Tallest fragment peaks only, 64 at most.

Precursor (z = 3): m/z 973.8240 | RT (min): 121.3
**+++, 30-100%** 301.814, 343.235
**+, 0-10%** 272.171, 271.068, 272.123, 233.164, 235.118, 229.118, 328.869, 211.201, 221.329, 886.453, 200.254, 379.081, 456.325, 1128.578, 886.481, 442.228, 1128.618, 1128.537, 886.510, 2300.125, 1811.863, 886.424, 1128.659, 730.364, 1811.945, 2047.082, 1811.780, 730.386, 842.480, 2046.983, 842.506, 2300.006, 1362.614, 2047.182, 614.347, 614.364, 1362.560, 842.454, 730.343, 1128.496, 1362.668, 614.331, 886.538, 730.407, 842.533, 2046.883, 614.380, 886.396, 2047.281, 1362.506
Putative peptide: VGDIGAAIQEVMESYEVEINGQMLPVK (fairly high)
Chemical formula: C127H207N31O43S2
Explained intensity: 20%
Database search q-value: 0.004
Measured neutral mass: 2918.450 Da
Matched peaks: {"y3+ +PVK": 343.235, "y4+ +L": 456.325, "y8+": 886.481, "y10+ +EI": 1128.618, "y11++ +V": 614.347, "b3+ +VGD": 272.123, "b5+ +IG": 442.228}

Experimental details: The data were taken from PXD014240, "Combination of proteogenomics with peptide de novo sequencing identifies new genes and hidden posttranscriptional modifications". Biological source: Sordaria macrospora. Proteogenomics study refining the genome annotation of the model fungus Sordaria macrospora by combining database searches, six-frame translation and de novo peptide sequencing. Wild-type mycelium was grown in different media (BMM, CM, SWG) and for different times (2 to 7 days) to cover developmental and physiological states, including detection of A-to-I RNA editing events. Conditions of this sample: strain: R19027 (wild type); genotype: wild type; genome: PRJNA391581; material: mycelium; time: 7 days; medium: BMM liquid medium; method: trypsin digestion, pH 8. Peptides were generated by digestion with trypsin.